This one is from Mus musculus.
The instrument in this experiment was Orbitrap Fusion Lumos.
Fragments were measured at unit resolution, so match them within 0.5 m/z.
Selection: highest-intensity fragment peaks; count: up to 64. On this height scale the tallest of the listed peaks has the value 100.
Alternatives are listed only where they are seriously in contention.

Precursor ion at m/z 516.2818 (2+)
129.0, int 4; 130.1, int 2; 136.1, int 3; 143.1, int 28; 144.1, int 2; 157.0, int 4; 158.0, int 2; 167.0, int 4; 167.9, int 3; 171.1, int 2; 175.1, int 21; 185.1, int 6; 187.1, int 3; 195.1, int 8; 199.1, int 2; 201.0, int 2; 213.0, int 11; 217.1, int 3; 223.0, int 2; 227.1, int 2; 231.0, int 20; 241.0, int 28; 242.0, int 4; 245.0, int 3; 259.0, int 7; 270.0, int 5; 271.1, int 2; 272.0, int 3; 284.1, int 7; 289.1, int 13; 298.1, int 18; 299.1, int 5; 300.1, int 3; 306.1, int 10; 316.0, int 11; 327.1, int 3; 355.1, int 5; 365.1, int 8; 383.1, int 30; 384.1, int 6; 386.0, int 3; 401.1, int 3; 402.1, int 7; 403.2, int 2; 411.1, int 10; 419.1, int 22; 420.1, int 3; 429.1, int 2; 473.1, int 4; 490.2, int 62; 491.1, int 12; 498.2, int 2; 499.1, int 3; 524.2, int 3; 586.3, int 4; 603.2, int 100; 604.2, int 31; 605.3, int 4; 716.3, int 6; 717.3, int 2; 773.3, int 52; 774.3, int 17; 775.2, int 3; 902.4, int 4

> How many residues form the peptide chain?
8 residues long.

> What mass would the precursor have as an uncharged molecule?
M = (m/z − 1.00728) × 2 = 1030.549 Da.

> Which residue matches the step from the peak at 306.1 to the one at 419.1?
The step is 113.0; leucine or isoleucine (L/I) has residue mass 113.1 and matches it.

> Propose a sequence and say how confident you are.
EEK[Acetyl]IAIMR (0.99)

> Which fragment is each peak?
y1-H2O 157.0
y1 175.1
a2 231.0
b2-H2O 241.0
b2 259.0
y2-NH3 289.1
y2 306.1
b3-H2O 411.1
y3 419.1
y3 iso1 420.1
b3 429.1
y4 490.2
y4 iso1 491.1
b4-H2O 524.2
y5-NH3 586.3
y5 603.2
y5 iso1 604.2
y6 773.3
y6 iso1 774.3
y7 902.4

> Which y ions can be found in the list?
y1, y2, y3, y4, y5, y6 and y7.

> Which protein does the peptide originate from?
Serine/threonine-protein kinase SMG1 (Smg1, Q8BKX6), residues 1998 to 2005.

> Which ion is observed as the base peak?
At m/z 603.2 the ion is y5, which denotes the last 5 residues (IAIMR), charge 1+.